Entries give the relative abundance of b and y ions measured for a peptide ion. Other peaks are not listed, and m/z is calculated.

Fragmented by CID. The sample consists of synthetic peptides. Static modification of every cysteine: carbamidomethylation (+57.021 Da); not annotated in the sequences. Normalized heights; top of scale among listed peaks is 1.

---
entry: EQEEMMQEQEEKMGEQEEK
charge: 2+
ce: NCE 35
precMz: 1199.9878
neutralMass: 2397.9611
mz: [387.1510,405.1980,516.1936,533.2566,554.2530,618.7743,647.2341,662.2991,682.8035,719.3206,747.3248,775.3109,778.2746,811.3541,840.8311,850.3611,869.3419,876.8744,906.3332,933.8632,942.3947,978.4561,997.8925,1006.9159,1035.3757,1062.4137,1071.4373,1107.4987,1126.9351,1135.4666,1163.4343,1236.5413,1292.4769,1364.5999,1421.5195,1493.6425,1549.6145,1621.7010,1680.6550,1737.6764,1752.7415,1866.7190,1883.7820,1994.7776]
intensity: [0.14,0.05,0.24,0.27,0.01,0.02,0.07,0.05,0.03,0.78,0.04,0.06,0.15,0.02,0.02,1.00,0.04,0.17,0.14,0.07,0.59,0.93,0.21,0.68,0.21,0.22,0.53,0.75,0.39,0.26,0.12,0.48,0.17,0.51,0.21,0.77,0.08,0.40,0.36,0.09,0.44,0.31,0.22,0.08]
annotation: ["b3+","y3+","b4+","y4+","y9++","y10++","b5+","y5+","y11++","y6+","y12++","b12++","b6+","y13++","b13++","y7+","b14++","y14++","b7+","b15++","y15++","y8+","b16++","y16++","b8+","b17++","y17++","y9+","b18++","y18++","b9+","y10+","b10+","y11+","b11+","y12+","b12+","y13+","b13+","b14+","y14+","b15+","y15+","b16+"]

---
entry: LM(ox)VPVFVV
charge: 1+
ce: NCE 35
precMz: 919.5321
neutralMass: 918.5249
mz: [360.1952,457.2479,556.3163,560.3442,659.4127,703.3848,802.4532]
intensity: [0.03,0.02,0.13,0.40,0.12,0.44,1.00]
annotation: ["b3+","b4+","b5+","y5+","y6+","b6+","b7+"]

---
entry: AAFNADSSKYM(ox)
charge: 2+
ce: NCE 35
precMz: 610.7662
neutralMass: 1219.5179
mz: [290.1499,329.1166,404.1928,446.7116,457.2115,466.1949,475.2299,528.2433,539.7291,544.2436,575.2477,590.2569,631.2756,677.2889,746.3026,764.3210,817.3397,892.4159,931.3826,1055.4792,1078.4509]
intensity: [0.05,0.29,0.12,0.03,0.27,0.03,0.31,0.08,0.92,0.31,0.08,0.15,0.46,0.08,1.00,0.10,0.44,0.32,0.37,0.37,0.05]
annotation: ["b3+","y2+","b4+","b9++","y3+","y8++","b5+","b10++","y9++","y4+","y10++","b6+","y5+","b7+","y6+","b8+","y7+","b9+","y8+","b10+","y9+"]

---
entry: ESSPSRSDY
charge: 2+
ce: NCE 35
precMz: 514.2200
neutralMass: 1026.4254
mz: [182.0812,217.0819,297.1081,362.6667,366.1696,384.1401,406.1827,423.6830,488.1987,540.2413,627.2733,724.3260,811.3581,846.3588,898.3901]
intensity: [1.00,0.32,0.11,0.96,0.07,0.29,0.54,0.21,0.32,0.25,0.25,0.43,0.25,0.29,0.04]
annotation: ["y1+","b2+","y2+","y6++","b7++","y3+","y7++","b8++","b5+","y4+","y5+","y6+","y7+","b8+","y8+"]

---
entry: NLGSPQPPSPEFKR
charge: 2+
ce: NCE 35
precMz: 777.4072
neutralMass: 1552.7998
mz: [228.1343,285.1557,303.2139,372.1878,450.2823,479.2613,579.3250,591.8170,597.2991,635.3329,663.8437,676.3777,694.3519,720.3857,763.4097,860.4625,878.4366,957.5153,1085.5739,1104.5320,1182.6266,1269.6586,1326.6801,1379.6954]
intensity: [0.02,0.02,0.01,0.08,0.06,0.25,0.07,0.29,0.09,0.09,0.20,0.10,0.01,0.08,0.02,0.10,0.03,1.00,0.03,0.03,0.34,0.02,0.06,0.04]
annotation: ["b2+","b3+","y2+","b4+","y3+","y8++","y4+","y10++","b6+","y11++","y12++","y5+","b7+","y13++","y6+","y7+","b9+","y8+","y9+","b11+","y10+","y11+","y12+","b13+"]

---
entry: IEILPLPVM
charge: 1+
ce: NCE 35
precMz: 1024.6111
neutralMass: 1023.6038
mz: [346.1795,356.2180,459.2636,469.3021,556.3163,566.3548,669.4004,679.4389,776.4916,782.4844,875.5601]
intensity: [0.29,0.07,0.02,0.08,1.00,0.25,0.17,0.56,0.02,0.06,0.41]
annotation: ["y3+","b3+","y4+","b4+","y5+","b5+","y6+","b6+","b7+","y7+","b8+"]

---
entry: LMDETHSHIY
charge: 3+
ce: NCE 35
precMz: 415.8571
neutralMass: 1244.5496
mz: [182.0812,216.6157,245.1318,295.1652,379.1850,443.7063,476.2031,501.2198,519.2562,532.7451,566.7401]
intensity: [0.03,0.14,0.06,0.04,0.07,0.02,0.09,1.00,0.04,0.06,0.44]
annotation: ["y1+","y3++","b2+","y2+","y6++","y7++","b8++","y8++","y4+","b9++","y9++"]

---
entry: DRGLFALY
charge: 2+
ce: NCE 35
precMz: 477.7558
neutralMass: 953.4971
mz: [182.0812,295.1652,330.6768,366.2024,387.2189,442.2408,513.2708,589.3093,660.3464,773.4304]
intensity: [0.44,0.13,0.02,0.04,0.36,0.06,0.05,0.07,0.22,1.00]
annotation: ["y1+","y2+","b6++","y3+","b7++","b4+","y4+","b5+","b6+","b7+"]

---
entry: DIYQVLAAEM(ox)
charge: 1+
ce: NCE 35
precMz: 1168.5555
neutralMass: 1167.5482
mz: [437.1701,520.2402,550.2542,619.3086,649.3225,732.3926,777.3811,803.4298,874.4669,940.4445,1003.5095]
intensity: [0.03,0.01,0.09,0.09,0.04,0.22,0.04,0.56,1.00,0.06,0.97]
annotation: ["y4+","b4+","y5+","b5+","y6+","b6+","y7+","b7+","b8+","y8+","b9+"]